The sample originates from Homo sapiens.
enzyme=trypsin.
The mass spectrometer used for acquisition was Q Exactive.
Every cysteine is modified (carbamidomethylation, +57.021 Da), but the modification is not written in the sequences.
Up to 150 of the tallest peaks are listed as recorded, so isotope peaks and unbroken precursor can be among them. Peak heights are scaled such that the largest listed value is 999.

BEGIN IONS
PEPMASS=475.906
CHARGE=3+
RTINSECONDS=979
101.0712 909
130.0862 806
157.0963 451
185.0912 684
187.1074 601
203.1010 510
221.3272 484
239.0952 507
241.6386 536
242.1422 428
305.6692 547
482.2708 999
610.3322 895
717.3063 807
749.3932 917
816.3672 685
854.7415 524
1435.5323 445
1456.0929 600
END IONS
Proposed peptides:
- REPVQVSTCGHR (0.80)
Neutral mass: 1424.696 Da
Ions assigned:
m/z 482.27: b4+
m/z 101.07: Imm-Q
m/z 610.33: b5+
m/z 717.31: y6+
m/z 816.37: y7+
m/z 305.67: b5++
m/z 241.64: b4++